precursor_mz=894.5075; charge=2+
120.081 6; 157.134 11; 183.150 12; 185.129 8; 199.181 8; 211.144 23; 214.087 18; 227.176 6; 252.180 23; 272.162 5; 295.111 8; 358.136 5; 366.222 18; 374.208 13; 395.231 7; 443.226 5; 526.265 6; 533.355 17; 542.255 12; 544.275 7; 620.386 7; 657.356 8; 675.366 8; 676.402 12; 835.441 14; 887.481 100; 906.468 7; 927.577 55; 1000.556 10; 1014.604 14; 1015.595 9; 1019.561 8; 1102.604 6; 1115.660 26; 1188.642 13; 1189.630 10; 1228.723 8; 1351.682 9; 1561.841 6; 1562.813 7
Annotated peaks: 252.180 is y2 +PK(+8), 533.355 is y5 +PAL, 620.386 is y6 +S, 927.577 is y9 +PPL, 1014.604 is y10 +S, 1115.660 is y11 +T, 185.129 is b2 +AL, 272.162 is b3 +S, 542.255 is b7-H2O, 157.134 is a2, 395.231 is internal SPPL
What it could be:
1. ALSSGGSITSPPLSPALPK(+8)	99%
Mods: a heavy SILAC label on K19; Calculated monoisotopic mass: 1786.9920 Da; Bonds covered: 8 of 18; Protein: GRB10-interacting GYF protein 2 (GIGYF2, Q6Y7W6); Position in protein: 17-35; Measured neutral mass: 1787.000 Da

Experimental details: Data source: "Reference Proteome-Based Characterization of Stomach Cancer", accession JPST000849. Sample from Homo sapiens. Recorded for this sample: strain: SNU-1; material: cells; health: stomach cancer; fraction: fraction 7. Digestion enzyme: trypsin. These are HCD spectra acquired on Q Exactive.